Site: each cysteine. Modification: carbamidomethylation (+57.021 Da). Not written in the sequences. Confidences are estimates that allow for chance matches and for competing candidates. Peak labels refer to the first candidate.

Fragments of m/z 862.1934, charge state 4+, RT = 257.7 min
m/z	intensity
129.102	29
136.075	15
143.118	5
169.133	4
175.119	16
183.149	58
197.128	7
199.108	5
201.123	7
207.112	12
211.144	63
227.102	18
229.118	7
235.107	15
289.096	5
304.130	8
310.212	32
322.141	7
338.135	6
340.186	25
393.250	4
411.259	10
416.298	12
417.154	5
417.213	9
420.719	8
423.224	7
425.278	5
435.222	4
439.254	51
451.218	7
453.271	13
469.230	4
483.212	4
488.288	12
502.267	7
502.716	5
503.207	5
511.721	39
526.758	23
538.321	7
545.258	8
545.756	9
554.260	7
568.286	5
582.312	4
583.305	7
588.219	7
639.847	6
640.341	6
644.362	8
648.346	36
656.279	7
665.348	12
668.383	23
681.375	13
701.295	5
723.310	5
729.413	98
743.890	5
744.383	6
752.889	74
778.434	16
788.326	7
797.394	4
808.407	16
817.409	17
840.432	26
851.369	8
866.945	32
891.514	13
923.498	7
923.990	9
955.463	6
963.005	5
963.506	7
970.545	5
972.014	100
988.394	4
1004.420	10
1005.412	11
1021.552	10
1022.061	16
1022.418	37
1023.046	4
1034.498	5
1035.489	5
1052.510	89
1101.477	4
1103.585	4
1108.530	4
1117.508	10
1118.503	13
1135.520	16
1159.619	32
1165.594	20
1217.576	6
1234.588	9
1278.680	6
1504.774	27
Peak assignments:
y17++: 972.01
y9+: 1052.51
y13++: 752.89
internal-PI: 211.14
internal-PI-CO: 183.15
internal-PIVE: 439.25
y17+++: 648.35
y15++: 866.95
internal-IVP: 310.21
y13+: 1504.77
y7+: 840.43
internal-PEI: 340.19
y5+: 668.38
y9++: 526.76
y10+: 1165.59
internal-EP: 227.10
y14++: 817.41
y14-H2O++: 808.41
y18++ isotope: 1022.06
y1+: 175.12
Imm-Y: 136.08
internal-YA: 235.11
internal-PEIL: 453.27
y18+++: 681.38
y3+: 416.30
internal-PIVEPE: 665.35
internal-YA-CO: 207.11
y18++: 1021.55
y7++: 420.72
internal-YAS-H2O: 304.13
internal-VP: 197.13
y10++: 583.31
internal-YAS: 322.14
internal-SI: 201.12
y16++: 923.50
internal-VE: 229.12
y17-NH3++: 963.51
y13+++: 502.27
y13-NH3++: 744.38
y11++: 639.85
y11+: 1278.68
y8+: 955.46
internal-EP-CO: 199.11
y17-H2O++: 963.01
y13-H2O++: 743.89
y9-NH3+: 1035.49
internal-CQQ: 417.15
y9-H2O+: 1034.50
internal-CQ: 289.10
internal-YASI: 435.22
internal-VP-CO: 169.13
y8-H2O++: 469.23
Proposed peptide: (+42.01)-ARYASICQQNGIVPIVEPEILPDGDHDLKR
Confidence: very high
PTMs: acetylation on the N-terminus
Precursor error: -0.4 ppm
Share of listed intensity explained: 65%
Bond coverage: 14 of 29
Order not fixed by the main ion series: A1-I12, P18-E19, G24-D25, H26-D27, L28-K29

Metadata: In terms of species, the sample is from Homo sapiens. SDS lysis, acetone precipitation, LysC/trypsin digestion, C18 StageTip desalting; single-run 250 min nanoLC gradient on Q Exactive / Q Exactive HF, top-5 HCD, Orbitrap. Sample details: material: cell line; strain: PEO4. Fragmented by HCD.